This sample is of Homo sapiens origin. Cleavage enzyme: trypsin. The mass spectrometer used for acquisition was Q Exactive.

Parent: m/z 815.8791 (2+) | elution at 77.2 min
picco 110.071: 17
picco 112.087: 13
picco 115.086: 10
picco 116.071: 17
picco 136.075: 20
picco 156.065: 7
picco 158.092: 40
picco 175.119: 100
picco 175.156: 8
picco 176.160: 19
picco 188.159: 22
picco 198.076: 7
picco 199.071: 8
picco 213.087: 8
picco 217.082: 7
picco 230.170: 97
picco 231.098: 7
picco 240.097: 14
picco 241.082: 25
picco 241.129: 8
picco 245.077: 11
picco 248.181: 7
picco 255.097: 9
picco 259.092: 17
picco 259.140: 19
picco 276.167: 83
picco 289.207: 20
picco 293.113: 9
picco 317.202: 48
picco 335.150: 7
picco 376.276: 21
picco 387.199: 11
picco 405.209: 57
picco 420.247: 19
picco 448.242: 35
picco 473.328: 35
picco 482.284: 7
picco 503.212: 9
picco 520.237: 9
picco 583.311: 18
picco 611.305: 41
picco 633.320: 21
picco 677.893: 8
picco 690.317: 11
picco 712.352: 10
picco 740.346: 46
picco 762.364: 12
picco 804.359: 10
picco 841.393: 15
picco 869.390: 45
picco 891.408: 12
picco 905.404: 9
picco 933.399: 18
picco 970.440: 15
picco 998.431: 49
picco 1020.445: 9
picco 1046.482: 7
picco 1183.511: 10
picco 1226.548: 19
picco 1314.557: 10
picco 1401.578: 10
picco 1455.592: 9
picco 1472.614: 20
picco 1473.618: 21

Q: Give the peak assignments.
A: 175.119 y1 +R, 276.167 y2 +T, 405.209 y3 +E, 520.237 y4 +N(+0.98), 633.320 y5 +I, 762.364 y6 +E, 891.408 y7 +E, 1020.445 y8 +E, 1183.511 y9 +Y, 1314.557 y10 +M, 317.202 b1 +(+229.16)-S, 448.242 b2 +M, 611.305 b3 +Y, 740.346 b4 +E, 869.390 b5 +E, 998.431 b6 +E, 1226.548 b8 +IN(+0.98), 158.092 y1-NH3, 259.140 y2-NH3, 387.199 y3-H2O, 503.212 y4-NH3, 289.207 a1, 420.247 a2, 583.311 a3, 712.352 a4, 841.393 a5, 970.440 a6, 213.087 int ET-H2O, 217.082 int N(+0.98)E-CO, 231.098 int ET, 241.082 int EE-H2O, 245.077 int N(+0.98)E, 259.092 int EE, 293.113 int YE, 112.087 imm R-NH3, 136.075 imm Y, 230.170 cleaved tag

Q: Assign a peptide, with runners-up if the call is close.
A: (+229.16)-SMYEEEIN(+0.98)ETR
Certainty: high, 99%

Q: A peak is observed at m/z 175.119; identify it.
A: For m/z 175.119, the assignment is y1: the last residue (R), charge 1+.